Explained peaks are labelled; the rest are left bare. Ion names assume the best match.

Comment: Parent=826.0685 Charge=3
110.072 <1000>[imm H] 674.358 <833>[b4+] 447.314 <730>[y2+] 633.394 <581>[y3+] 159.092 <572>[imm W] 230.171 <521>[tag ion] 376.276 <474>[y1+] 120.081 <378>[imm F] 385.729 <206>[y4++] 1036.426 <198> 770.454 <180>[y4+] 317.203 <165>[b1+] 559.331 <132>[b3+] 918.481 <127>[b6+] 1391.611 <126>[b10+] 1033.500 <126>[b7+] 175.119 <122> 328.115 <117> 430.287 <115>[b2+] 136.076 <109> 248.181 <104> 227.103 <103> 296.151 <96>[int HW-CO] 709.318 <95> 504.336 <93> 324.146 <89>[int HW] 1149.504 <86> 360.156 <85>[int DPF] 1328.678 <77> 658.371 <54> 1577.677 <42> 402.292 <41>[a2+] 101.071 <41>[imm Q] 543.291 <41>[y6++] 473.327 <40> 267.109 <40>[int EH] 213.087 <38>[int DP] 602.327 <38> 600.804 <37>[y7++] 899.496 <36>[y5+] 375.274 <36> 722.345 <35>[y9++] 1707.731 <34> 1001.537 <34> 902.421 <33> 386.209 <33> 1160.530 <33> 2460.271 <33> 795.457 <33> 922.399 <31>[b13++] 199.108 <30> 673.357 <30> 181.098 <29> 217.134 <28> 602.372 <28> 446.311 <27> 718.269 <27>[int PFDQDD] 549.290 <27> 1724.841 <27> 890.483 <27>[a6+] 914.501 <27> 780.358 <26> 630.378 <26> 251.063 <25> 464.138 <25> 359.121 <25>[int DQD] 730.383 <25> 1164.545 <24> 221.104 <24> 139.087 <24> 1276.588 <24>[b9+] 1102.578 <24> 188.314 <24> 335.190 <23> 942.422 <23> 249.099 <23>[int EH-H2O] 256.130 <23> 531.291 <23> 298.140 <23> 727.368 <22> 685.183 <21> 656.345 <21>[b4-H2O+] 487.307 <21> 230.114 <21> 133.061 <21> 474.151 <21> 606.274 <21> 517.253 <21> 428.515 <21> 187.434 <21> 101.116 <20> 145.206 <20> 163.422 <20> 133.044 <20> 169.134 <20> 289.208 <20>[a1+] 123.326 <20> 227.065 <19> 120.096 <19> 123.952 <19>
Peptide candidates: {"[TMT6plex]-SIEDPFDQDDWEHWAK[TMT6plex]": "99%"}
PTMs: a TMT 6/10/11-plex tag on the N-terminus and a TMT 6/10/11-plex tag on K16; Calculated mass: 2475.1748 Da; Explained intensity: 73%; Cleavages seen: 13 of 15; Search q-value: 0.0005; Source protein: Beta-enolase (ENO3, A0A669C1U1); Location: 321-336; Protein's organism: Oreochromis niloticus; Specificity: one end was not made by the enzyme; Order taken from the database: P5-F6, Q8-D9

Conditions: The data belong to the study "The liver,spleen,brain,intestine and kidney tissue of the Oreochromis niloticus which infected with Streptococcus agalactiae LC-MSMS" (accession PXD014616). Species sampled: Oreochromis niloticus niloticus. Sample details: fraction: 5. Peptides were produced with trypsin as the protease. Instrument = Q Exactive; fragmentation = HCD.